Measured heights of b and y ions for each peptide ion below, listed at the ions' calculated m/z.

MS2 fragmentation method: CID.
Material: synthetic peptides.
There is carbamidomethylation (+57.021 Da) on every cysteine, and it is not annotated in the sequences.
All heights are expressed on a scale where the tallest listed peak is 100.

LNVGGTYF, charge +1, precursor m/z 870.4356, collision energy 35
327.203|2 "b3"; 329.150|7 "y2"; 384.224|4 "b4"; 441.246|7 "b5"; 487.219|4 "y4"; 542.293|43 "b6"; 544.240|15 "y5"; 643.309|74 "y6";
705.357|100 "b7"; 757.352|6 "y7"

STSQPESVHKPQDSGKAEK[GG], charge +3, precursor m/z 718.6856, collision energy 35
261.156|1 "y1"; 390.198|1 "y2"; 404.178|4 "b4"; 461.235|1 "y3"; 537.265|8 "y9²⁺"; 589.330|1 "y4"; 601.312|9 "y10²⁺"; 630.273|1 "b6";
646.352|2 "y5"; 653.823|2 "b12²⁺"; 669.842|12 "y11²⁺"; 711.336|2 "b13²⁺"; 733.384|8 "y6"; 762.892|13 "y13²⁺"; 827.413|5 "y14²⁺"; 847.411|3 "b16²⁺";
848.411|4 "y7"; 875.940|100 "y15²⁺"; 882.929|2 "b17²⁺"; 939.969|3 "y16²⁺"; 947.451|5 "b18²⁺"; 953.432|4 "b9"; 983.485|14 "y17²⁺"; 1073.522|12 "y9";
1081.527|5 "b10"; 1201.617|1 "y10"

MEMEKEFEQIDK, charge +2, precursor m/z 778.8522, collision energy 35
261.090|19 "b2"; 262.140|15 "y2"; 375.224|10 "y3"; 389.659|3 "b6²⁺"; 390.200|4 "y6²⁺"; 392.131|11 "b3"; 503.282|23 "y4"; 518.769|14 "y8²⁺";
521.173|15 "b4"; 583.290|5 "y9²⁺"; 591.744|2 "b9²⁺"; 632.325|21 "y5"; 648.286|2 "b10²⁺"; 649.268|100 "b5"; 705.799|2 "b11²⁺"; 713.332|19 "y11²⁺";
908.436|69 "y7"; 925.379|11 "b7"; 1036.531|58 "y8"; 1054.422|26 "b8"; 1165.573|28 "y9"; 1182.481|14 "b9"; 1295.565|20 "b10"; 1296.614|32 "y10";
1410.592|26 "b11"; 1425.657|3 "y11"

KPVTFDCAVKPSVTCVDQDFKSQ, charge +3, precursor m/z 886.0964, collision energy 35
325.223|4 "b3"; 362.203|9 "y3"; 426.271|3 "b4"; 460.221|2 "b8²⁺"; 509.272|32 "y4"; 509.755|8 "b9²⁺"; 573.340|6 "b5"; 614.269|1 "y10²⁺";
622.329|4 "b11²⁺"; 624.299|8 "y5"; 665.845|3 "b12²⁺"; 688.366|24 "b6"; 707.319|2 "y12²⁺"; 715.379|14 "b13²⁺"; 752.357|24 "y6"; 755.846|42 "y13²⁺";
765.903|10 "b14²⁺"; 819.893|32 "y14²⁺"; 845.918|12 "b15²⁺"; 848.397|5 "b7"; 867.384|25 "y7"; 869.427|10 "y15²⁺"; 895.452|11 "b16²⁺"; 904.946|4 "y16²⁺";
919.434|13 "b8"; 952.966|60 "b17²⁺"; 966.453|12 "y8"; 984.961|42 "y17²⁺"; 1016.995|10 "b18²⁺"; 1018.503|85 "b9"; 1042.475|12 "y18²⁺"; 1074.509|100 "b19²⁺";
1116.009|13 "y19²⁺"; 1126.483|18 "y9"; 1146.598|33 "b10"; 1148.043|60 "b20²⁺"; 1166.533|38 "y20²⁺"; 1212.090|56 "b21²⁺"; 1216.067|34 "y21²⁺"; 1227.531|22 "y10";
1255.606|18 "b22²⁺"; 1264.593|57 "y22²⁺"; 1326.599|3 "y11"; 1413.631|4 "y12"; 1429.751|3 "b13"; 1510.684|30 "y13"; 1638.779|2 "y14"

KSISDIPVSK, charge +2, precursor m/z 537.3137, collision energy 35
216.134|9 "b2"; 234.145|16 "y2"; 329.218|4 "b3"; 333.213|3 "y3"; 371.211|3 "b7²⁺"; 416.250|3 "b4"; 430.266|44 "y4"; 464.261|2 "b9²⁺";
531.277|24 "b5"; 543.350|36 "y5"; 644.361|24 "b6"; 658.377|12 "y6"; 741.414|1 "b7"; 745.409|38 "y7"; 840.483|27 "b8"; 858.493|35 "y8";
927.515|22 "b9"; 945.525|100 "y9"